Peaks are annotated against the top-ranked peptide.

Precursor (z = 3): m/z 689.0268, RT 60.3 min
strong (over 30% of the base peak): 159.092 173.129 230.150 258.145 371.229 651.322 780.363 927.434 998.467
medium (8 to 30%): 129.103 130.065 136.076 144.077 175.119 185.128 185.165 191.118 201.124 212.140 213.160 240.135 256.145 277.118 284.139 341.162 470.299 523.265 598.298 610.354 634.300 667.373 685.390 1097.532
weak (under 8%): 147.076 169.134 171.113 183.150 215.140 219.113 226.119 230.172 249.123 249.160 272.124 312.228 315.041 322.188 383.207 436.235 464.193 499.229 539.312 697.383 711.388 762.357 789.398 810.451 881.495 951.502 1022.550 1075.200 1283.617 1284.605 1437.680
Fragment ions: {"y1 +R": 175.119, "y2 +F": 322.188, "y3 +N": 436.235, "y4 +S": 523.265, "y5 +Q": 651.322, "y6 +E": 780.363, "y7 +F": 927.434, "y8 +A": 998.467, "y9 +V": 1097.532, "y10 +W": 1283.617, "y12 +GP": 1437.680, "b2 +(+57.02)-SI": 258.145, "b3 +I": 371.229, "b4 +V": 470.299, "b7 +SAG": 685.390, "y5-17": 634.300, "y6-18": 762.357, "b2-18": 240.135, "b5-18": 539.312, "b6-18": 610.354, "b7-18": 667.373, "a2": 230.150, "int VA": 171.113, "int IV-28": 185.165, "int AF-28": 191.118, "int IV": 213.160, "int AF": 219.113, "int AGP": 226.119, "int FE-28": 249.123, "int PW-28": 256.145, "int FE": 277.118, "int PW": 284.139, "int GPW": 341.162, "int PWV": 383.207, "imm W": 159.092}
Interpretation: (+57.02)-SIIVSAGPWVAFEQSNFR [more likely than not]
Observed mass: 2064.059 Da

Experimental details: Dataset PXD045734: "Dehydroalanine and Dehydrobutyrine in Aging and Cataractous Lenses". The sample analysed here came from Homo sapiens. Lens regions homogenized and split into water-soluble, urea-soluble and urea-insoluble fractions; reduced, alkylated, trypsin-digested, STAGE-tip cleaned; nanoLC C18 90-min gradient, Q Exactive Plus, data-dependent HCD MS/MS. Conditions of this sample: material: lens fiber cells; extract: urea-insoluble fraction; lens region: outer nucleus. Proteolytic enzyme: trypsin. Fragment ions were generated by HCD.